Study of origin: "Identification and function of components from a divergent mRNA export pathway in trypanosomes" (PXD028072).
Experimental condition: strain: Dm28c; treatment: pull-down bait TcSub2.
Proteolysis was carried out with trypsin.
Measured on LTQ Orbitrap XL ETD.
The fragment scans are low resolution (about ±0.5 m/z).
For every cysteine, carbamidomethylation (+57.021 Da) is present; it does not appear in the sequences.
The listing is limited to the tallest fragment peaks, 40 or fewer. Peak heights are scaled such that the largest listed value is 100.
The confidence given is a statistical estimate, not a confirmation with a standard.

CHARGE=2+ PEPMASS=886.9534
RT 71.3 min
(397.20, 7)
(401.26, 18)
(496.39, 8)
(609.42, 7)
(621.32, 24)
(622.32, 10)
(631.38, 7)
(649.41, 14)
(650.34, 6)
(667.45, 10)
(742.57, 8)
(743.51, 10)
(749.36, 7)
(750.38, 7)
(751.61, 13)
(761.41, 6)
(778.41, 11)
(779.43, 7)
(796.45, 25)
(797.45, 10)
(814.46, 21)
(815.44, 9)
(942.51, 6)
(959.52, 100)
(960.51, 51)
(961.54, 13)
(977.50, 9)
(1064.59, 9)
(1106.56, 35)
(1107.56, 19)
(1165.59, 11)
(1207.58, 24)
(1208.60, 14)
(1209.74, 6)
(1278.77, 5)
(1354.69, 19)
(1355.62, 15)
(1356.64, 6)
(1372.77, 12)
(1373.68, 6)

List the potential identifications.
#1 SALFFTFPLQGYPER 99%

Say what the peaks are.
y5 (621.32), y6 (749.36), y8 (959.52), y9 (1106.56), y10 (1207.58), y11 (1354.69), y12++ (751.61), b6 (667.45), b7 (814.46), b12 (1372.77), y8-NH3 (942.51), y12-H2O++ (742.57), b6-H2O (649.41), b7-H2O (796.45), y3 or b4-H2O (401.26), y5 M+1 (622.32), b7-H2O M+1 (797.45), b7 M+1 (815.44), y8 M+1 (960.51), y9 M+1 (1107.56), y10 M+1 (1208.60), y11 M+1 (1355.62), b12 M+1 (1373.68)

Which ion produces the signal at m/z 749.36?
Peak m/z 749.36 -> y6: the last 6 residues (QGYPER), charge 1+.

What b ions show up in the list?
b6, b7 and b12.